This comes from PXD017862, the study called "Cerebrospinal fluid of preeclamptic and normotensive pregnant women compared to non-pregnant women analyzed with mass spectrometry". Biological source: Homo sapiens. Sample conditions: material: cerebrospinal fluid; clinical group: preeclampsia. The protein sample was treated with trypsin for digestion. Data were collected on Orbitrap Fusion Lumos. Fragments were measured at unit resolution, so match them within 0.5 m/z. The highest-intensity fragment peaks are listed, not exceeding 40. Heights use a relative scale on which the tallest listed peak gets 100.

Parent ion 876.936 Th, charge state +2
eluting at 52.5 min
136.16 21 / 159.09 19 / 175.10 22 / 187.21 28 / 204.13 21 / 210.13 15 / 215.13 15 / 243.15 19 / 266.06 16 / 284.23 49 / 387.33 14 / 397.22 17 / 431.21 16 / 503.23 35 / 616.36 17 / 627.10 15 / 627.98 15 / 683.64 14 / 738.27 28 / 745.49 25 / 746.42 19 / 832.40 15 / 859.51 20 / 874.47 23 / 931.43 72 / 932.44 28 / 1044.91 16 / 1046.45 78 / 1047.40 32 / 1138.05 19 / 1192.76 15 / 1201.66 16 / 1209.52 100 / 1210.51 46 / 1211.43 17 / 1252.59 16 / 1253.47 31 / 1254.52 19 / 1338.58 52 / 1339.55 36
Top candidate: LSTLEYDGEEISGLAR [99%]
Modifications: none | Calculated monoisotopic mass: 1751.8578 Da | Matched intensity: 60% | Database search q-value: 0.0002 | Order taken from the database: L1-L4, S12-A15
Fragment matches: 175.10 y1, 503.23 y5, 616.36 y6, 745.49 y7, 874.47 y8, 931.43 y9, 1046.45 y10, 1209.52 y11, 1338.58 y12, 284.23 b3-18, 397.22 b4-18, 136.16 imm. Y, 932.44 y9 isotope, 1047.40 y10 isotope, 1210.51 y11 isotope, 1339.55 y12 isotope